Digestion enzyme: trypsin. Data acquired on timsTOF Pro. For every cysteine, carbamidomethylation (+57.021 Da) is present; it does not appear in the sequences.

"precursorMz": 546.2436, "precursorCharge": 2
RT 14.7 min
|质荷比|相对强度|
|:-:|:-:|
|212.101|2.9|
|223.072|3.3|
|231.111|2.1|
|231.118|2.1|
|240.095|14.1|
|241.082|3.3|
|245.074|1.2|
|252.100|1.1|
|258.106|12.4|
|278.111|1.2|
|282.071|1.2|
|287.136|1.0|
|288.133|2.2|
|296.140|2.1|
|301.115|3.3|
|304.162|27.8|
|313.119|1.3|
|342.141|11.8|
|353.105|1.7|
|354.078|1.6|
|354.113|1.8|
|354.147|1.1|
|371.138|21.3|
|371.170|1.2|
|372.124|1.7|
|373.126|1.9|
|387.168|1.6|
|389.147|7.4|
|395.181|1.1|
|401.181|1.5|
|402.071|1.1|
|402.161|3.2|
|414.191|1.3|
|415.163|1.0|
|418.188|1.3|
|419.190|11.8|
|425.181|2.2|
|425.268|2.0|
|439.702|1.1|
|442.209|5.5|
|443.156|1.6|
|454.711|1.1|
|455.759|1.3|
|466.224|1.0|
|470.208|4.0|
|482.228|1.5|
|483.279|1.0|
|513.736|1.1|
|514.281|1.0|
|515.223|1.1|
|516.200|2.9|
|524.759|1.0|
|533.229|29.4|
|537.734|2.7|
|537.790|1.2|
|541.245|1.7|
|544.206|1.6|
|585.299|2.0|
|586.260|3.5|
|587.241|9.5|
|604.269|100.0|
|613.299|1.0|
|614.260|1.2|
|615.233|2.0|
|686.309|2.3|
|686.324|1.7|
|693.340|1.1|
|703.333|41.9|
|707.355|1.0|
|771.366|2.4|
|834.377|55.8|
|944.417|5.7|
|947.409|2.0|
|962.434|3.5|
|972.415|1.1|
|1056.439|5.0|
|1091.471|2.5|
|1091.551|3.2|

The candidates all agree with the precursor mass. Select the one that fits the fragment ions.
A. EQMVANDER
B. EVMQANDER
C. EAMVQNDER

Option: A; peptide: EQMVANDER. Matches among the b and y ions: 9 for A, 5 for B and 4 for C.

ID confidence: 0.99
Marked peaks: 240.095 is b2-H2O, 241.082 is b2-NH3, 245.074 is int DE, 258.106 is b2, 287.136 is y2-NH3, 301.115 is int AND, 304.162 is y2, 371.138 is b3-H2O, 372.124 is b3-NH3, 389.147 is b3, 401.181 is y3-H2O, 402.161 is y3-NH3, 419.190 is y3, 470.208 is b4-H2O, 515.223 is y4-H2O, 516.200 is y4-NH3, 533.229 is y4, 537.734 is prec-NH3^2, 541.245 is b5-H2O, 586.260 is y5-H2O, 587.241 is y5-NH3, 604.269 is y5, 686.309 is y6-NH3, 703.333 is y6, 834.377 is y7, 944.417 is y8-H2O, 962.434 is y8, 1091.471 is prec